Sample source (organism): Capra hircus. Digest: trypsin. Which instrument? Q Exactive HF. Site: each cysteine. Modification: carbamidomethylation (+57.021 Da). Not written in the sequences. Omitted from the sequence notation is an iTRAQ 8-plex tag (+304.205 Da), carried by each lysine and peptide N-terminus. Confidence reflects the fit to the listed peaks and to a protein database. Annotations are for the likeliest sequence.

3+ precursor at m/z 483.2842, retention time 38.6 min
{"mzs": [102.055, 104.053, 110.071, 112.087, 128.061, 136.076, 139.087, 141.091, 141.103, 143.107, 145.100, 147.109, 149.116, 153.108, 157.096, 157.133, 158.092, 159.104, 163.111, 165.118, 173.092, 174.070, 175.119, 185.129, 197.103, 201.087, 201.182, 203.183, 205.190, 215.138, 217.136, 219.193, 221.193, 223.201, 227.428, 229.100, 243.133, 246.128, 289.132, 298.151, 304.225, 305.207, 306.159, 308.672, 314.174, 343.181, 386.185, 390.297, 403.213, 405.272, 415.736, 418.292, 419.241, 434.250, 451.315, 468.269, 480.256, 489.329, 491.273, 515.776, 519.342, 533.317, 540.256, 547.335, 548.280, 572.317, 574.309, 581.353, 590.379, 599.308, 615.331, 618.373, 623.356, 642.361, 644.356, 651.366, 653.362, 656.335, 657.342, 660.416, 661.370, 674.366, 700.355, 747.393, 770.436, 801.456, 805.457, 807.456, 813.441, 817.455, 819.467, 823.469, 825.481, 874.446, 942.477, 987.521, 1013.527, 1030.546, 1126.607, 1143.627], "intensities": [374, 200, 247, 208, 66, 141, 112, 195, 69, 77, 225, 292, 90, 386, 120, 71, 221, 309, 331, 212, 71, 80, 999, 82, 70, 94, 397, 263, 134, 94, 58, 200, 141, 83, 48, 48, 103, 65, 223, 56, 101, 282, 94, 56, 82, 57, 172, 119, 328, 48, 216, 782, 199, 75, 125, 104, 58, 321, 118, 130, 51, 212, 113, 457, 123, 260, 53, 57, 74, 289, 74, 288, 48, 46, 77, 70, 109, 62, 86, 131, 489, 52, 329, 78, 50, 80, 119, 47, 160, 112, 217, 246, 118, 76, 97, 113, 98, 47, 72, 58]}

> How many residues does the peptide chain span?
It has 10 residues.

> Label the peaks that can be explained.
175.119 y(1) +R, 306.159 y(2) +M, 403.213 y(3) +P, 308.672 y(5)^2 +GR, 415.736 y(7)^2 +LT, 480.256 y(8)^2 +E, 1030.546 y(9) +A, 515.776 y(9)^2, 418.292 b(1) +L, 489.329 b(2) +A, 618.373 b(3) +E, 158.092 y(1)-17, 289.132 y(2)-17, 386.185 y(3)-17, 599.308 y(5)-17, 700.355 y(6)-17, 813.441 y(7)-17, 942.477 y(8)-17, 1013.527 y(9)-17, 390.297 a(1), 590.379 a(3), 102.055 Imm-E, 104.053 Imm-M, 112.087 Imm-R-17

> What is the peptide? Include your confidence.
LAELTGRPMR
Conf.: 99%
Not ruled out: n/a